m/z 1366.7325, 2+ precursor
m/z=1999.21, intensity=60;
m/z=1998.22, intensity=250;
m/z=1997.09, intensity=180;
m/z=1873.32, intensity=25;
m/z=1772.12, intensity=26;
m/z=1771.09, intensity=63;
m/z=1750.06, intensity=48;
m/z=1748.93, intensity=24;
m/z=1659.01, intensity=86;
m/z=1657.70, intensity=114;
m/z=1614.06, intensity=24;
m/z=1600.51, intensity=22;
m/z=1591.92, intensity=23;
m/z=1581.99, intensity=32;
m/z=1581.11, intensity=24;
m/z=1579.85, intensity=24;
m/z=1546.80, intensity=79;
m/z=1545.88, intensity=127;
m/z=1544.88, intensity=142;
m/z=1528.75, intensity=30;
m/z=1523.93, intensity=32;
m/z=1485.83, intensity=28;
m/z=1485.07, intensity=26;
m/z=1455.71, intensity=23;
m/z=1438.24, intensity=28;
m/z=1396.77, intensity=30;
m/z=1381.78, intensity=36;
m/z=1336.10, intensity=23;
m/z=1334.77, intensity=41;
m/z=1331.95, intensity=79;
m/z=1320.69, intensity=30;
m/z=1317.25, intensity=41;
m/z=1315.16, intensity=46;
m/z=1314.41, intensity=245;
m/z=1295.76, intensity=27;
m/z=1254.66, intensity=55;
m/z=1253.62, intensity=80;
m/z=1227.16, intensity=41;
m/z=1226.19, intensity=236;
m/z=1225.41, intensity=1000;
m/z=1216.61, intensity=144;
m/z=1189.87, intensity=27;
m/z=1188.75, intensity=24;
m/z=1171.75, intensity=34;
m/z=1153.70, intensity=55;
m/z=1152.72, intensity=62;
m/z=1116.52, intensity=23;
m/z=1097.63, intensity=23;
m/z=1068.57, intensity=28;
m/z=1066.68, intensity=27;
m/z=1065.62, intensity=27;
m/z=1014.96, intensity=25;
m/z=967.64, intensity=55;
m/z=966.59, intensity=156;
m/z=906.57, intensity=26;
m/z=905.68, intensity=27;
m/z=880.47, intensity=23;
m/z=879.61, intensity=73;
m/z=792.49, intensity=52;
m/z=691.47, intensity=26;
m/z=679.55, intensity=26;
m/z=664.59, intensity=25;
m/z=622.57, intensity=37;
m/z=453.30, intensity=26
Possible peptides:
1. [Carbamidomethyl]-ILPQINPELLYQTSVSSQSFSPVK [medium, 70%]
Precursor neutral mass: 2731.450 Da
Ion assignments: 622.57 b(5), 664.59 y(6), 691.47 y(13)(2+), 792.49 y(7), 879.61 y(8), 880.47 y(8) isotope, 966.59 y(9), 967.64 y(9) isotope, 1065.62 y(10), 1152.72 y(11), 1153.70 y(11) isotope, 1171.75 b(10)-17, 1188.75 b(10), 1216.61 y(22)-18(2+) or y(22)-17(2+), 1225.41 y(22)(2+), 1334.77 b(11)-17, 1381.78 y(13), 1544.88 y(14), 1545.88 y(14) isotope, 1750.06 b(15)-17, 1771.09 y(16), 1772.12 y(16) isotope, 1997.09 y(18), 1998.22 y(18) isotope

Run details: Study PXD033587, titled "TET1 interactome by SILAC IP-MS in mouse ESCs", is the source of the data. The sample originates from Mus musculus. Conditions of this sample: material: embryonic stem cells; silac mix: empty vector IP (light) vs Tet1 FLAG IP (heavy). The protease used was trypsin. The spectra come from LTQ Orbitrap Velos, and fragmentation was by CID. Expect fragment mass errors of up to 0.5 m/z.